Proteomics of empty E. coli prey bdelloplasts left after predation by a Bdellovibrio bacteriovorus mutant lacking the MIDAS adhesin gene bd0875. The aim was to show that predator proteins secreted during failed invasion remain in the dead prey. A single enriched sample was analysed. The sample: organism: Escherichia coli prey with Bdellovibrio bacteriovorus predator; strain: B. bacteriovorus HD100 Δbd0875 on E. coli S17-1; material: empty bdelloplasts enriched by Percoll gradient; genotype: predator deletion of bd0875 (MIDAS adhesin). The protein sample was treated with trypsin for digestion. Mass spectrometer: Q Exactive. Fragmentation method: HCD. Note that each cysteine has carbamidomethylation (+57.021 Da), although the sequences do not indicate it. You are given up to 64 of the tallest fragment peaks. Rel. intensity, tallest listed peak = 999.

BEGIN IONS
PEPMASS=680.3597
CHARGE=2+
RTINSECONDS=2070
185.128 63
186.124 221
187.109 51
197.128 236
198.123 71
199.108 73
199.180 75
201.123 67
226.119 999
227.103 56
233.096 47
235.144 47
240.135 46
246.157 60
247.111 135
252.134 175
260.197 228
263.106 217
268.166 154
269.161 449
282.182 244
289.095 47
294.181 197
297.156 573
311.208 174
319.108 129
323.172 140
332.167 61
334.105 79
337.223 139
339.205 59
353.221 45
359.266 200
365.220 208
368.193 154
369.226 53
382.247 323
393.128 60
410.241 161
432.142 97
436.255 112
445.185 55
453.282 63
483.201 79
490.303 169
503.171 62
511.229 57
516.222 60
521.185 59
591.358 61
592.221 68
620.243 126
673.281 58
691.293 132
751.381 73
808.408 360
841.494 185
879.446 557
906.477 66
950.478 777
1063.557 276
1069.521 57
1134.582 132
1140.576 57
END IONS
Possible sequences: {"AGPALAAGCTMVLK": 0.99}
Modifications: only the fixed ones | Calculated monoisotopic mass: 1358.7050 Da | Error: -0.1 ppm | Cleavages seen: 10 of 13 | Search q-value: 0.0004 | Observed mass: 1358.705 Da | Residues the ladder does not order: A1-P3, L13-K14
Peak annotations: 226.12 = b3; 950.48 = y9; 297.16 = b4; 879.45 = y8; 269.16 = a4; 808.41 = y7; 382.25 = a5; 1063.56 = y10; 282.18 = internal PAL; 260.20 = y2; 359.27 = y3; 490.30 = y4; 410.24 = b5; 319.11 = internal GCT; 751.38 = y6; 198.12 = a3; 185.13 = internal AL; 591.36 = y5; 332.17 = internal TMV; 393.13 = internal CTM; 339.21 = internal GPAL; 233.10 = internal TM; 289.10 = internal AGC; 353.22 = internal PALA